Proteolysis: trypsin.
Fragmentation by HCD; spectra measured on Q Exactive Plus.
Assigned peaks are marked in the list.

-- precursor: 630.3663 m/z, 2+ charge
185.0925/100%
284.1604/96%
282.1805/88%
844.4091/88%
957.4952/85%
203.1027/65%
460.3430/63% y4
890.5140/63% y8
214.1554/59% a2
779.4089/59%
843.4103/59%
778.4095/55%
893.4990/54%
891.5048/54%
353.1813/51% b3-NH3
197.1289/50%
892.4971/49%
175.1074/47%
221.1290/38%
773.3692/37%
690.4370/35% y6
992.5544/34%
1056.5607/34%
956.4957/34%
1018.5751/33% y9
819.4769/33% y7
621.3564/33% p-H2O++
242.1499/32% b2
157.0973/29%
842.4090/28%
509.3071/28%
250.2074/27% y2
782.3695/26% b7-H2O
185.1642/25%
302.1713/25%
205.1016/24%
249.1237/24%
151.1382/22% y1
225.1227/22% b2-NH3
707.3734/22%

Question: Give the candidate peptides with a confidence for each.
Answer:
1. QLQAETEPIVK[Label:2H(4)] 0.90

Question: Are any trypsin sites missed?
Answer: No.

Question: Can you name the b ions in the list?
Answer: b2.

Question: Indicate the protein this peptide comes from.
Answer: Eukaryotic translation initiation factor 3 subunit E (EIF3E, P60228), residues 83 to 93.